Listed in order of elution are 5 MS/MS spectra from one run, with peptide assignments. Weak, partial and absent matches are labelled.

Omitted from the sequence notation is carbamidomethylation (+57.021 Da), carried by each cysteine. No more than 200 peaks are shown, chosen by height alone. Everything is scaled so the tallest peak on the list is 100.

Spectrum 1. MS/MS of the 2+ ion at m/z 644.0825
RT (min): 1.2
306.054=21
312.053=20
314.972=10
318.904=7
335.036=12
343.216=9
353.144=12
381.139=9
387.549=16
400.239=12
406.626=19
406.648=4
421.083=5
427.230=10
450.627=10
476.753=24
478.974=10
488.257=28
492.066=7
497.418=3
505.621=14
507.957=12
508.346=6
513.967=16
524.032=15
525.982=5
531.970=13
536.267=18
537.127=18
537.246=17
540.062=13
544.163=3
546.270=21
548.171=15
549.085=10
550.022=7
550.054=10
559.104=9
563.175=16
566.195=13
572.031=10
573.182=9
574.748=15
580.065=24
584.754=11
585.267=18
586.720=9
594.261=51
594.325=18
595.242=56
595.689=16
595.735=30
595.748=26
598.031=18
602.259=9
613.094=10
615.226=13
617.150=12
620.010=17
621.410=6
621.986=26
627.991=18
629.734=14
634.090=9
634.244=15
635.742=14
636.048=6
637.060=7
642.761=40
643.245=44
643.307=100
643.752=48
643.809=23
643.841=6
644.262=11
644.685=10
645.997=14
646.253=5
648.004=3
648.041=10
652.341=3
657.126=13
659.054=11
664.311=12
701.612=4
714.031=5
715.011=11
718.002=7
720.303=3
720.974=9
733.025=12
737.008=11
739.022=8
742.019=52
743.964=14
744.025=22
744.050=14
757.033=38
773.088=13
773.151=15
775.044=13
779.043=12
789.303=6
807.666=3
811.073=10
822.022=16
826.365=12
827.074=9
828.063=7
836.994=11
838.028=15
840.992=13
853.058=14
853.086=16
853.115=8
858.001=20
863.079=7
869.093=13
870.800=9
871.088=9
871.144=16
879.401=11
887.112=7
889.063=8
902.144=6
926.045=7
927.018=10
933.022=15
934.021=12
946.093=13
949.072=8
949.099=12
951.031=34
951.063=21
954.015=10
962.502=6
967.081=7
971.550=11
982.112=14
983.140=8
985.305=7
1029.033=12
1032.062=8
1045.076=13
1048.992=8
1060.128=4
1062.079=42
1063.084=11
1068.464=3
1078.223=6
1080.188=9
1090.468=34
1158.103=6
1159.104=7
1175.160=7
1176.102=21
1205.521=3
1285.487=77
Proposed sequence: no peptide assigned

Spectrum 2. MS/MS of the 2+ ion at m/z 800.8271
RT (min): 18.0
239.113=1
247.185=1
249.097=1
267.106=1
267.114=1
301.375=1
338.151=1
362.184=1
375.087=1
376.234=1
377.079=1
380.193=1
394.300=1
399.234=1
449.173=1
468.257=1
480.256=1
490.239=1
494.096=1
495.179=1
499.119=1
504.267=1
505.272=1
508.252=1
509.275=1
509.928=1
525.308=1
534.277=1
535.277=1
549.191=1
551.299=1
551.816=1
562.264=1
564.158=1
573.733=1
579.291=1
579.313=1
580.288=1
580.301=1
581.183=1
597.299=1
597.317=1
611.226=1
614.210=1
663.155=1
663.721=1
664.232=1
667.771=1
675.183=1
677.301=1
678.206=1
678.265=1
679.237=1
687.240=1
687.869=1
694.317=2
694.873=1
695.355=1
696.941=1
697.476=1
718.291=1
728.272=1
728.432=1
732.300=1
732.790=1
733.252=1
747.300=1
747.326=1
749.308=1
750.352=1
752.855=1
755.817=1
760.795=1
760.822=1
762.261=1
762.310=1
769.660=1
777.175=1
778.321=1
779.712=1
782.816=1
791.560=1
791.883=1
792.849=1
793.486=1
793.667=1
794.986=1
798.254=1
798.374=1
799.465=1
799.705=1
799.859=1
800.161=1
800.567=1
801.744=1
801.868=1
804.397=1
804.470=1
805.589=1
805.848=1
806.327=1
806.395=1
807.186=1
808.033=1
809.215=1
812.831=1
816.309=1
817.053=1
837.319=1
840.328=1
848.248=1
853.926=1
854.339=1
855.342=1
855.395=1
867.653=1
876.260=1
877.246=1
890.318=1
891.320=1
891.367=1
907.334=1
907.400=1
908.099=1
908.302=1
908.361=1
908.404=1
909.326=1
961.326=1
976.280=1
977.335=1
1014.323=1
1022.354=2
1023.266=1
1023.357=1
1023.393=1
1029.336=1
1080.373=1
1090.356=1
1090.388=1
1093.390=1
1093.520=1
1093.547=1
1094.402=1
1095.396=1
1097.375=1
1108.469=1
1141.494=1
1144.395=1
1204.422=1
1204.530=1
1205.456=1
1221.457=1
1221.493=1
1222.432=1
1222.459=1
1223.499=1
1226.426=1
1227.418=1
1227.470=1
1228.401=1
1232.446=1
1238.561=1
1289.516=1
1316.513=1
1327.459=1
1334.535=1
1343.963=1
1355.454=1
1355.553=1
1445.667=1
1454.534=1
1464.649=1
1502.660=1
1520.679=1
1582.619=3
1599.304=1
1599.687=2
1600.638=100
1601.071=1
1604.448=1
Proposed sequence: EDRCSVCSCKDGK
Estimated confidence: 0.60
Also possible: anything else, 0.40
Fragment assignments: 677.301 [y6-NH3] | 694.317 [y6] | 747.300 [b6] | 837.319 [y7-NH3] | 854.339 [y7] | 855.342 [y7 iso1] | 890.318 [b7-NH3] | 907.334 [b7] | 977.335 [b8-NH3] | 1454.534 [b12]

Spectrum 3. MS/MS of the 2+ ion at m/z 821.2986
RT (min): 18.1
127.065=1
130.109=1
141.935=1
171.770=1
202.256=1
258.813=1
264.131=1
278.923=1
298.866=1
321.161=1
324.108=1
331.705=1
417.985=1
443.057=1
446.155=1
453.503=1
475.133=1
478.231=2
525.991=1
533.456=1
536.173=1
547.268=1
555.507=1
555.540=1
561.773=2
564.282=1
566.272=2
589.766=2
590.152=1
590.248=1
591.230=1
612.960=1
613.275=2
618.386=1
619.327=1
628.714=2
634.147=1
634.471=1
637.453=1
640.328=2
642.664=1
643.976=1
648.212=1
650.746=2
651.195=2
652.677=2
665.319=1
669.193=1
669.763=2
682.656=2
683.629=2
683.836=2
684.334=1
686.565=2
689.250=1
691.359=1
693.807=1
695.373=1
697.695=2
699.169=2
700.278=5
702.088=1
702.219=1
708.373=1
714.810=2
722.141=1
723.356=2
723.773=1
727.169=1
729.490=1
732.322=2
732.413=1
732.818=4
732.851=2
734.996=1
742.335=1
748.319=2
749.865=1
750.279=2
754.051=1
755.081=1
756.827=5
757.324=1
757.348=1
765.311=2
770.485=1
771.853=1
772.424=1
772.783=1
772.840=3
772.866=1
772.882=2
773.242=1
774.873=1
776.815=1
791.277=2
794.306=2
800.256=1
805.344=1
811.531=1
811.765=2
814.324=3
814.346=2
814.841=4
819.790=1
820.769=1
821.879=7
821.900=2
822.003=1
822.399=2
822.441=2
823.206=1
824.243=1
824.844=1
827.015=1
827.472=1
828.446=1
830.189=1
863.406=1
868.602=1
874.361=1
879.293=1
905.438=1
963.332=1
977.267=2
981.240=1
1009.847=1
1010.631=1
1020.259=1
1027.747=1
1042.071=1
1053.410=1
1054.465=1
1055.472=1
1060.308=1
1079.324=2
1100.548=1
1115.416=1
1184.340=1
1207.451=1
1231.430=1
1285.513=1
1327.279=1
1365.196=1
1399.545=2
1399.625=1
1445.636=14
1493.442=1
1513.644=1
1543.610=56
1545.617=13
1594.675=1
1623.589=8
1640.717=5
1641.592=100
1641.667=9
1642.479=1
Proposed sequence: unidentified

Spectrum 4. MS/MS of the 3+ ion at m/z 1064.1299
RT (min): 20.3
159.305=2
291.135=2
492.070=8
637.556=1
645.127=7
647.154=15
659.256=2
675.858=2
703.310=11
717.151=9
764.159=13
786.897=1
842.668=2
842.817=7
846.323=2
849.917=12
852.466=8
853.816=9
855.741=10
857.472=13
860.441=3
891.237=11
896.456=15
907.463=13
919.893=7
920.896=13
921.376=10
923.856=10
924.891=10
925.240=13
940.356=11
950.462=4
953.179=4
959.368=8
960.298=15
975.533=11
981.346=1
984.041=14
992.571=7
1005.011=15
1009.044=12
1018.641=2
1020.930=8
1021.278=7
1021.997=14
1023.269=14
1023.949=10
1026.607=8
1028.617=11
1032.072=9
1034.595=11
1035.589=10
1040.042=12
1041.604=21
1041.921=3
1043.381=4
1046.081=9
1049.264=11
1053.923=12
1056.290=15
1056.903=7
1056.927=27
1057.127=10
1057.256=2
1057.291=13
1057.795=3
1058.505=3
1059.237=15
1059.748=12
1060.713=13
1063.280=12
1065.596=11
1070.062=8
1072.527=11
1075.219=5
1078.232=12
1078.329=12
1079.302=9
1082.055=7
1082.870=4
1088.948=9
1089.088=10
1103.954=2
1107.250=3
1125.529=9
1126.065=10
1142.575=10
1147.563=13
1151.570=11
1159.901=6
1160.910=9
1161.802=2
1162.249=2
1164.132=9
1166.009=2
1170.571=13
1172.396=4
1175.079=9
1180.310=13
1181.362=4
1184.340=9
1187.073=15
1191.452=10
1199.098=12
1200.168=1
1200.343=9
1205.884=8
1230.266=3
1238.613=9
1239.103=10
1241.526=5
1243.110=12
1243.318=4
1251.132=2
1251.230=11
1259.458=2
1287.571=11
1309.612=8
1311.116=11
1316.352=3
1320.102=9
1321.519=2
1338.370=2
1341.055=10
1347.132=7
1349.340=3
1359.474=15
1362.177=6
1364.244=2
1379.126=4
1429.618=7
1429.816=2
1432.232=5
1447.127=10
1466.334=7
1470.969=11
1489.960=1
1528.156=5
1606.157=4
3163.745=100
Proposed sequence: not identified

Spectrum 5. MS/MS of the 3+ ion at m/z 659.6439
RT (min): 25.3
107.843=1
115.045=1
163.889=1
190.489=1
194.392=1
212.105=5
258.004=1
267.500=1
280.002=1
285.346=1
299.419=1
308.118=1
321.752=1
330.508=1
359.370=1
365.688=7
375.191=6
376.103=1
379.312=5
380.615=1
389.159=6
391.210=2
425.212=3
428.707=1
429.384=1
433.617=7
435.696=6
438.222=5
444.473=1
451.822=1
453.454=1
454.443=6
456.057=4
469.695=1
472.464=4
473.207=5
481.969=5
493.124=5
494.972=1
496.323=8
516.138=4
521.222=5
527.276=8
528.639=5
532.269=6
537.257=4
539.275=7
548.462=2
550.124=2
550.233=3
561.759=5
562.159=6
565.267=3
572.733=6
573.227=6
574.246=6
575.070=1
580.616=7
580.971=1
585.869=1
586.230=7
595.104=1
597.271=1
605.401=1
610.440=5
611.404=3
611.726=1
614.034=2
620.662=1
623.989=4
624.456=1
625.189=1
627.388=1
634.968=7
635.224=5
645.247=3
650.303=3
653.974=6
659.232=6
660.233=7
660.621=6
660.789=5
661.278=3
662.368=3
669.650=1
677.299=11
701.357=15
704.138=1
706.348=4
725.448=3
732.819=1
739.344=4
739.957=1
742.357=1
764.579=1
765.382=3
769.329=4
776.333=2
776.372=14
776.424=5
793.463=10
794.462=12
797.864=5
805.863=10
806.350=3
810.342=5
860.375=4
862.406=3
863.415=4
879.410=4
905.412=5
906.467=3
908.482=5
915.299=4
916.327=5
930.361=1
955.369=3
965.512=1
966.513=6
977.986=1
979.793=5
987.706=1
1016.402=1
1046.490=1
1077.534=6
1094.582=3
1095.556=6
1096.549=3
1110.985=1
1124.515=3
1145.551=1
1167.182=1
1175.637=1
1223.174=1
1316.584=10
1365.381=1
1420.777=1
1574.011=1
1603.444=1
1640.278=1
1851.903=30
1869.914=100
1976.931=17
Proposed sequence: unknown

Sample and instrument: In terms of species, the sample is from Homo sapiens. Conditions of this sample: strain: HEK293T; material: cell lysate; extract: TiO2 phosphopeptide enrichment. Proteins were cut into peptides with trypsin.